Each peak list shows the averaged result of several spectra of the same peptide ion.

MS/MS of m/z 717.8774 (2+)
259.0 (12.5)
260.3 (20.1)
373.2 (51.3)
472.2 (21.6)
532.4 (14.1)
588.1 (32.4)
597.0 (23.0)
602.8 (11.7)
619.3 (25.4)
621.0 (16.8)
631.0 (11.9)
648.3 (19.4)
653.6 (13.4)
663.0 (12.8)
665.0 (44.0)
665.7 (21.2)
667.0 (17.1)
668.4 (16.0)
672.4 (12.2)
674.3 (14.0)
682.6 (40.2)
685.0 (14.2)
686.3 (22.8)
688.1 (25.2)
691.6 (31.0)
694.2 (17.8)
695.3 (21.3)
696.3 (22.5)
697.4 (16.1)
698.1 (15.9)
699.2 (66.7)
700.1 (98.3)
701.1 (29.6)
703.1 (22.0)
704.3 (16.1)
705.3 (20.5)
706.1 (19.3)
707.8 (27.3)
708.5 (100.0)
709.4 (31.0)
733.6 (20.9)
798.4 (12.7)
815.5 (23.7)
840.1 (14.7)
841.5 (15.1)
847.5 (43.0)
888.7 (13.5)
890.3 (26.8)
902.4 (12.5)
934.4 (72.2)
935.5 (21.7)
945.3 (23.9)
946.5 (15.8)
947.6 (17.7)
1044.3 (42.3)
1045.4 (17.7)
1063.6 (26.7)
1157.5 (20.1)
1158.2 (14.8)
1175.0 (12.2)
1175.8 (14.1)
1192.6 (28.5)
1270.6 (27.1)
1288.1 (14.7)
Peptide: EIEESNNFVILK
Match probability: 99%
Elemental formula: C64H103N15O22; Monoisotopic mass: 1433.7402 Da; Intensity explained: 39%; Bond coverage: 9 of 11; Protein: Glutamate--tRNA ligase, mitochondrial (mse1, Q9HDX9)
Ion assignments: 260.3 [y2] | 373.2 [y3] | 472.2 [y4] | 532.4 [y9++] | 588.1 [b5] | 597.0 [y10++] | 619.3 [y5] | 708.5 [parent-H2O++] | 733.6 [y6] | 798.4 [b7-H2O] | 847.5 [y7] | 934.4 [y8] | 935.5 [y8 M+1] | 945.3 [b8-H2O] | 1044.3 [b9-H2O] | 1063.6 [y9] | 1157.5 [b10-H2O] | 1192.6 [y10] | 1270.6 [b11-H2O]

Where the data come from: The sample was obtained from Schizosaccharomyces pombe. How were the ions fragmented? By CID. Expect fragment mass errors of up to 0.5 m/z.